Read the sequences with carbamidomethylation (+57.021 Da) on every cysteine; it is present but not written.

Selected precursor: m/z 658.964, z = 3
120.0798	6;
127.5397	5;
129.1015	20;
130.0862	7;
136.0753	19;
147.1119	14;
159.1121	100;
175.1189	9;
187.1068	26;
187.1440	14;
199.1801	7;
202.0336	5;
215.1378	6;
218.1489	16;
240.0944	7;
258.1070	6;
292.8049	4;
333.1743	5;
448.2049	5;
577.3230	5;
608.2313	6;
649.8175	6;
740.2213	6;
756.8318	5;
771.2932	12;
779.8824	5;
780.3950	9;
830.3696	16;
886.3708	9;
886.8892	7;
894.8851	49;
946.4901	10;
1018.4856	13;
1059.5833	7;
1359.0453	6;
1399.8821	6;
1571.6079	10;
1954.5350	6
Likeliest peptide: SVEFLRDELDYCDDAK
Estimated confidence: 99%
Formula: C84H127N21O32S; Monoisotopic mass: 1973.8677 Da; Matched intensity: 66%; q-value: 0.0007; Measured neutral mass: 1973.870 Da; Order taken from the database: S1-V2, L5-D10
Fragment ions:
147.1119,y1
218.1489,y2
333.1743,y3
448.2049,y4
608.2313,y5
771.2932,y6
756.8318,y12++
830.3696,y13++
894.8851,y14++
187.1068,b2
129.1015,y1-H2O
130.0862,y1-NH3
886.3708,y14-NH3++
159.1121,a2
120.0798,imm. F
136.0753,imm. Y

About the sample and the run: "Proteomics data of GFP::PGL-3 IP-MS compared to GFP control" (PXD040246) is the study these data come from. Taxon: Caenorhabditis elegans. Experimental condition: material: embryos; treatment: heat stress (26 °C); extract: GFP-Trap immunoprecipitation. Peptides were generated by digestion with trypsin. Mass spectrometer Orbitrap Exploris 480, fragmentation HCD.